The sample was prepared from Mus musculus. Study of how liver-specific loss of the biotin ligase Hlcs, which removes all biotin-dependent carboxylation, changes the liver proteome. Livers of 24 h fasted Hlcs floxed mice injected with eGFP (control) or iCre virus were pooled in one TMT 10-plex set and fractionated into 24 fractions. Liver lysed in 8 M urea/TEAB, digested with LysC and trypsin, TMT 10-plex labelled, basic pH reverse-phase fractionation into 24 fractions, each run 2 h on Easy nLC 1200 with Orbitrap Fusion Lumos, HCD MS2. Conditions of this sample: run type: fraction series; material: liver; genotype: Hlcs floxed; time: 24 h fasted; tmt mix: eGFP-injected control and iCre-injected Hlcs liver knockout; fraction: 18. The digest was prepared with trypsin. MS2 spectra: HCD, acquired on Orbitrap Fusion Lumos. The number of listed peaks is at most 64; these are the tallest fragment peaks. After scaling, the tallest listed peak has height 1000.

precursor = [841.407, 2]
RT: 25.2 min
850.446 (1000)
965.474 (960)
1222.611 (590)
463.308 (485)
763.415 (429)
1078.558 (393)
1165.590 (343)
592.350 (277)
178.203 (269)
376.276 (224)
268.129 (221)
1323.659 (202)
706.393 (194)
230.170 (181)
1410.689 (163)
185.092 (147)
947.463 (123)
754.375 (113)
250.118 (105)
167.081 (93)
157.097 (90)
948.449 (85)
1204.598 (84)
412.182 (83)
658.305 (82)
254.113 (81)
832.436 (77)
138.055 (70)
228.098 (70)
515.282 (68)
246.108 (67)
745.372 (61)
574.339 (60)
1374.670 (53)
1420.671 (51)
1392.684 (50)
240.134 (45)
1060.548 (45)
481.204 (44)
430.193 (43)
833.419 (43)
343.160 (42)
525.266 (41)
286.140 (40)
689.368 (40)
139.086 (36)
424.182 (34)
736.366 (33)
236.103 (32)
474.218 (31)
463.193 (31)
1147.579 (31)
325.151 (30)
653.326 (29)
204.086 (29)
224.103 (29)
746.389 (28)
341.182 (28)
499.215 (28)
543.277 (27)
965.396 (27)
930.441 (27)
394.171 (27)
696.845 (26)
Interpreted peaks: y1 +K[TMT6plex] (376.276); y2 +S (463.308); y3 +E (592.350); y4 +N (706.393); y5 +G (763.415); y6 +S (850.446); y7 +D (965.474); y8 +L (1078.558); y9 +S (1165.590); y10 +G (1222.611); y11 +T (1323.659); y12 +S (1410.689); y13++ +P (754.375); y3-H2O (574.339); y4-NH3 (689.368); y5-NH3 (746.389); y6-H2O (832.436); y6-NH3 (833.419); y7-H2O (947.463); y7-NH3 (948.449); y8-H2O (1060.548); y9-H2O (1147.579); y10-H2O (1204.598); y11-H2O++ (653.326); y12-H2O (1392.684); y12-H2O++ (696.845); y13-H2O++ (745.372); b3-H2O (254.113); b6-H2O (499.215); SP-CO internal (157.097); SP-H2O internal (167.081); SP internal (185.092); STG-H2O internal (228.098); STG internal (246.108); PST-H2O internal (268.129); PST internal (286.140); PSTG internal (343.160); PSTGS internal (430.193); PSTGSL internal (543.277); whole tag (230.170)
First choice: SSPSTGSLDSGNESK[TMT6plex] (confidence 0.99)
Elemental formula: C64[13C]4H113N18[15N]O30
Protein: Arf-GAP with coiled-coil, ANK repeat and PH domain-containing protein 2 (Acap2, Q6ZQK5)
Taxon: Mus musculus
Precursor neutral mass: 1680.799 Da
Residues the ladder does not order: none